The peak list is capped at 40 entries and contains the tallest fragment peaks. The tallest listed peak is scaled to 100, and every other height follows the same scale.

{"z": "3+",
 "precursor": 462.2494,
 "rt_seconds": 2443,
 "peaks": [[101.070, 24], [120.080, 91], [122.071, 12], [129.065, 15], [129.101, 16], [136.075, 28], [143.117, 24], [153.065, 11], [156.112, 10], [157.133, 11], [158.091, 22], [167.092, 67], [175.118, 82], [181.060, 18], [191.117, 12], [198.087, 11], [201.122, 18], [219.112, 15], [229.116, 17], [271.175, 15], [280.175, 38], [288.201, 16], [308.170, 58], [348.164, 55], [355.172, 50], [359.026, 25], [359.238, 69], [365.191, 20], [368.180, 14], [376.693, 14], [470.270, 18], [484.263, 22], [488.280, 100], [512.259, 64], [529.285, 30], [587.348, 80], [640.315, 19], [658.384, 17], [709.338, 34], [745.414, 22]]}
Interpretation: (+57.02)-HLGFQSAVEALR
Posterior probability: 50%
Next best: H(+57.02)LGFQSAVEALR, 25%; anything else, 25%
These differ only in where the modification sits.
Peak labels (top candidate): 101.07 imm. Q, 120.08 imm. F, 158.09 y1-NH3, 167.09 a1, 175.12 y1, 201.12 internal VE-CO, 229.12 internal VE, 271.18 y2-NH3, 280.18 a2, 288.20 y2, 308.17 b2, 355.17 b6-H2O 2+, 359.24 y3, 365.19 b3, 470.27 y4-H2O, 484.26 a4, 488.28 y4, 512.26 b4, 587.35 y5, 640.32 b5, 658.38 y6, 709.34 b6-H2O, 745.41 y7

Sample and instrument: Digestion of the proteins employed trypsin. Ions fragmented via HCD.